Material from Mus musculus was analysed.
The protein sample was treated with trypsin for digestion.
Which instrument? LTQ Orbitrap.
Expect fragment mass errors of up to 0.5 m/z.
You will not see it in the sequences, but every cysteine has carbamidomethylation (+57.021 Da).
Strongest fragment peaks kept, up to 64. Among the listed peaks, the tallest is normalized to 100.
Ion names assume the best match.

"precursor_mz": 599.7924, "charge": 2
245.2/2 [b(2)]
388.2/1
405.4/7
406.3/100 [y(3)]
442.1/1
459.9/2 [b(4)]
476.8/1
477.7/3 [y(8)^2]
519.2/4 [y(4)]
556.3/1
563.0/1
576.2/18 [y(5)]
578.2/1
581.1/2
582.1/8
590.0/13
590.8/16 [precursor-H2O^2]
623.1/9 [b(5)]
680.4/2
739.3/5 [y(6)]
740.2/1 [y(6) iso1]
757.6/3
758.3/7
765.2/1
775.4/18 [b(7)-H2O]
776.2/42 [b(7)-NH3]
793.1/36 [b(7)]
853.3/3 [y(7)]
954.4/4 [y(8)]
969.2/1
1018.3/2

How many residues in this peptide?
The peptide has 10 residues.

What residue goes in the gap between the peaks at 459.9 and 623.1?
Here the gap is 163.2, a match for tyrosine (Y) with its residue mass of 163.1.

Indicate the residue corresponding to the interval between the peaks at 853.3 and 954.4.
The match is threonine (T): gap 101.1, residue mass 101.0.

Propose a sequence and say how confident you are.
DETNYGIPQR(+6), 99%

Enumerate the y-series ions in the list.
y3, y4, y5, y6, y7 and y8.

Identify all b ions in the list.
b2, b4, b5 and b7.

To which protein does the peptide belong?
Small ribosomal subunit protein RACK1 (Rack1, P68040), residues 48 to 57.